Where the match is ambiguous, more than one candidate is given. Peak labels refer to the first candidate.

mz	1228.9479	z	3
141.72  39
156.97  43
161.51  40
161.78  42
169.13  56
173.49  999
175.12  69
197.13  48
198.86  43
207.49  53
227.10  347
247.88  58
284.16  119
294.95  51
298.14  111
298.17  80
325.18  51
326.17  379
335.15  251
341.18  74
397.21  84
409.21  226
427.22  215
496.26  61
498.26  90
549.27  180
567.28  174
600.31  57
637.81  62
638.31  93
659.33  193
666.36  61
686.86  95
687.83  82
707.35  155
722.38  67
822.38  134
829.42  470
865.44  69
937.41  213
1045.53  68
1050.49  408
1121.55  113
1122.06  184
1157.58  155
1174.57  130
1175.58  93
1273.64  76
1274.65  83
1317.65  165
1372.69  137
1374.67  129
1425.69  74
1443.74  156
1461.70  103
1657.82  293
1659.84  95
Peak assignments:
y1 +R 175.12
y2 +C[+57.0215] 335.15
y4 +TI 549.27
y6 +SA 707.35
y7 +D 822.38
y8 +D 937.41
y9 +L 1050.49
y12 +PGI 1317.65
y12²⁺ 659.33
y13 +G 1374.67
y13²⁺ 687.83
y14 +S 1461.70
y16 +PV 1657.82
y16²⁺ 829.42
y22²⁺ 1121.55
b7 600.31
b12 1045.53
b13 +E 1174.57
b14 +V 1273.64
b15 +V 1372.69
b16 +A 1443.74
int(PV-CO) 169.13
int(PV) 197.13
int(PE) 227.10
int(PVS) 284.16
int(APE) 298.14
int(PEV) 326.17
int(PVSG) 341.18
int(VAPE) 397.21
int(PEVT) 427.22
y22²⁺ M+1 1122.06
b14 M+1 1274.65
Candidate: LASPSGSTSSGLEVVAPEVTSAPVSGPGILDDSATIC[+57.0215]R [strong]
Modifications: carbamidomethylation on C37
Molecular formula: C155H258N42O59S
Calculated mass: 3683.8200 Da
Explained intensity: 64%
Cleavages seen: 17 of 37
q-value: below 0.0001
From protein: Transcription intermediary factor 1-beta (Trim28, Q62318)
Species: Mus musculus
Order not shown by the fragments: L1-S7, T8-L12, P17-A22, P23-V24, P27-I29, S33-A34, T35-I36

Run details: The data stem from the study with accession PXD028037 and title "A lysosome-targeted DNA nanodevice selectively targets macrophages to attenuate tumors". Sample origin: Mus musculus. Proteolysis was carried out with trypsin. Spectra from Orbitrap Fusion Lumos, fragmentation method HCD.